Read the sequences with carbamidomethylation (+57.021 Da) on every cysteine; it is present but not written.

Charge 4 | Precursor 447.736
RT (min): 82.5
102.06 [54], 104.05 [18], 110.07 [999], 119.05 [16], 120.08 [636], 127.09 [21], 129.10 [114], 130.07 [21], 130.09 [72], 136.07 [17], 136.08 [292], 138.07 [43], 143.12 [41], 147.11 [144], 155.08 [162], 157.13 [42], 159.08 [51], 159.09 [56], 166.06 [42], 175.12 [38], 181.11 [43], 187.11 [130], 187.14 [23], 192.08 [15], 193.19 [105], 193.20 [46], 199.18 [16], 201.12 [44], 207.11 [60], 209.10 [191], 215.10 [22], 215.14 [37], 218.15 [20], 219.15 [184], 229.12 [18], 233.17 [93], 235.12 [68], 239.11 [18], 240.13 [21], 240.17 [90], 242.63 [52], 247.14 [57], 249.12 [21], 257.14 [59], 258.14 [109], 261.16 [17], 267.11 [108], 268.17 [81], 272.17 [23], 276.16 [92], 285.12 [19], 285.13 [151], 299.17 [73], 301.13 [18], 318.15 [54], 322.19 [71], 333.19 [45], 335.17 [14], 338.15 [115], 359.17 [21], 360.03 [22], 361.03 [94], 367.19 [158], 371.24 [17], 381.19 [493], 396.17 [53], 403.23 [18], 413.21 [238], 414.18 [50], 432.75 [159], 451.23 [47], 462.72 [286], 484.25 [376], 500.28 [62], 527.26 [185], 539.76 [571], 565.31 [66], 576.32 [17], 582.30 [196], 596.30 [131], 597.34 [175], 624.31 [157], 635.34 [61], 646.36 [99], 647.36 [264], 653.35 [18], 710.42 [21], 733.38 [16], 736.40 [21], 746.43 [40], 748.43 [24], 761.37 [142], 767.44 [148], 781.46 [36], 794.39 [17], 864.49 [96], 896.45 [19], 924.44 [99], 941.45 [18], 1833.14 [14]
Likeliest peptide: HFELPHYPGLLAHQ(+0.98)K (prob. 99%)
Modified residues: deamidation on Q14 | Formula: C85H122N22O21 | Cleavages seen: 13 of 14 | Neutral mass: 1786.915 Da | Stretches of unproven order: H1-F2
Fragment assignments: 147.11 -> y1, 276.16 -> y2, 413.21 -> y3, 207.11 -> y3++, 484.25 -> y4, 242.63 -> y4++, 597.34 -> y5, 299.17 -> y5++, 710.42 -> y6, 767.44 -> y7, 864.49 -> y8, 432.75 -> y8++, 285.13 -> b2, 414.18 -> b3, 527.26 -> b4, 624.31 -> b5, 761.37 -> b6, 381.19 -> b6++, 924.44 -> b7, 462.72 -> b7++, 539.76 -> b9++, 596.30 -> b10++, 129.10 -> y1-H2O, 130.09 -> y1-NH3, 258.14 -> y2-H2O, 396.17 -> b3-H2O, 257.14 -> a2, 896.45 -> a7, 127.09 -> internal PG-CO, 155.08 -> internal PG, 181.11 -> internal AH-CO, 209.10 -> internal AH, 235.12 -> internal PH, 239.11 -> internal HQ(+0.98)-CO, 267.11 -> internal HQ(+0.98), 268.17 -> internal PGL, 301.13 -> internal HY, 318.15 -> internal YPG, 322.19 -> internal LAH, 338.15 -> internal AHQ(+0.98), 451.23 -> internal LAHQ(+0.98), 102.06 -> imm E, 110.07 -> imm H, 120.08 -> imm F, 136.08 -> imm Y

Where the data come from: Organism(s): Homo sapiens. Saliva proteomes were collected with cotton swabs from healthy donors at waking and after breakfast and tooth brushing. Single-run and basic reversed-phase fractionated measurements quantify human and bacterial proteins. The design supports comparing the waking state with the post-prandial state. The sample: material: saliva; clinical group: healthy; fraction: 3. Note that fragmentation was by HCD.